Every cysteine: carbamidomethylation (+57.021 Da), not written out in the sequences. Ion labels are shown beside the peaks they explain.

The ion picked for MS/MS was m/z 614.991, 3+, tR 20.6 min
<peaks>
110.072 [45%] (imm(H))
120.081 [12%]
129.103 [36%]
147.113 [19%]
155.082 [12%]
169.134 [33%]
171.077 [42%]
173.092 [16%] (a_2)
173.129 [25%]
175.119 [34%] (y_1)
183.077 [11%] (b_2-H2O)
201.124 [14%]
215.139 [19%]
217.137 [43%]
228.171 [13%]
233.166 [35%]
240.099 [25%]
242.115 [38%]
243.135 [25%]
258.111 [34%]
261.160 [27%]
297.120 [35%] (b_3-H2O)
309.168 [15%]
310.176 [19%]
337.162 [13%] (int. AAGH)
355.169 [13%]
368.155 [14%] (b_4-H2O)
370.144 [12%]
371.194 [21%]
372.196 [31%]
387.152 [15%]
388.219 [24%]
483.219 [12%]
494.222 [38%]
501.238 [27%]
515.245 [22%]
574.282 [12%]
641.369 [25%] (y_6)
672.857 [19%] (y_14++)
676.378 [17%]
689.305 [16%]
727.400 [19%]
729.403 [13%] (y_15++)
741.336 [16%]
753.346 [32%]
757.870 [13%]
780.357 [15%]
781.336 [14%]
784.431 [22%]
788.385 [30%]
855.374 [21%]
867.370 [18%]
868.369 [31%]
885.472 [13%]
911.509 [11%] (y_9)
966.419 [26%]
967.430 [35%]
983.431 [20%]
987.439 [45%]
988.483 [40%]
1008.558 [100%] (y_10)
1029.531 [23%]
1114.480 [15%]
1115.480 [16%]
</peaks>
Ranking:
#1 EANALAAGHPAQAPAINAR | 90%
Mods: none | Molecular formula: C78H127N27O25 | Monoisotopic mass: 1841.9496 Da | Share of listed intensity explained: 22% | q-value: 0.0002 | Taxon: Bos taurus | Stretches of unproven order: E1-A4, A6-H9, A11-A13, P14-A18

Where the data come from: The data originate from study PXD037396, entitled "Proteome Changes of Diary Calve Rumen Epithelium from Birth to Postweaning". The sample was prepared from Bos taurus. Cleaved with trypsin. Fragmentation by HCD; spectra measured on Q Exactive HF.